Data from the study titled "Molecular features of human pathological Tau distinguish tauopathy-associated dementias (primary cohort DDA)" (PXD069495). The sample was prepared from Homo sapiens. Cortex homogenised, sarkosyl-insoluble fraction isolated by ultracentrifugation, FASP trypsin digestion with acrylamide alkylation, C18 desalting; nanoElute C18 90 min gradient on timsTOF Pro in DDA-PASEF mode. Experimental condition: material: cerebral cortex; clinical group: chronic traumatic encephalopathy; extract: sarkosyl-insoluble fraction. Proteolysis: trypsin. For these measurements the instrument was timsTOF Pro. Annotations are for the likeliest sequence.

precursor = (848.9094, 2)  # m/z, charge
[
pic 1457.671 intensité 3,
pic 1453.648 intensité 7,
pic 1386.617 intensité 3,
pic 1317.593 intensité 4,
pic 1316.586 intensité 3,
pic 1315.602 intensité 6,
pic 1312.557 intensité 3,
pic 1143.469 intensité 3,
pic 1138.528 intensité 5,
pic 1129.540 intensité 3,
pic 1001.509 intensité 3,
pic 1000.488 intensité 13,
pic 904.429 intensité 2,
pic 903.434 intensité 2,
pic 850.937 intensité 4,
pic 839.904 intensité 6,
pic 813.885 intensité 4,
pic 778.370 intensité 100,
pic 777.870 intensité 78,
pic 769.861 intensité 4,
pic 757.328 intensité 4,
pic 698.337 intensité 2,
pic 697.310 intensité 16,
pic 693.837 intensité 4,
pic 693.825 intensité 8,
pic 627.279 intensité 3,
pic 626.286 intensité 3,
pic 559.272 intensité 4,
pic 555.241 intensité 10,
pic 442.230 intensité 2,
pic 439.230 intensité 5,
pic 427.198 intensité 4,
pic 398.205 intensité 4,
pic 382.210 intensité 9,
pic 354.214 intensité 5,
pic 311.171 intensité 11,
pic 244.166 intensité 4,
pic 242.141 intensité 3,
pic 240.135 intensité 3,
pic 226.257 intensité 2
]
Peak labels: 244.166: y2 | 559.272: y5 | 903.434: y8 | 1000.488: y9 | 1129.540: y10 | 1315.602: y12 | 1386.617: y13 | 693.825: y13(2+) | 1457.671: y14 | 777.870: y15(2+) | 240.135: b3 | 311.171: b4 | 382.210: b5 | 439.230: b6 | 697.310: b8 | 1138.528: b12 | 1453.648: b15 | 354.214: a5 | 839.904: precursor-18(2+) | 442.230: internal EPSK | 555.241: internal PAAGEE | 778.370: y15(2+) iso1
Interpretation: AAPAAGEEPSKEEGEPK
Estimated probability: 0.99
Modifications: none
Elemental formula: C71H113N19O29
Precursor mass error: +5.4 ppm
Intensity explained: 84%
Protein: Brain acid soluble protein 1 (BASP1, P80723)
Position in protein: 133-149
Species: Homo sapiens
Observed mass: 1695.804 Da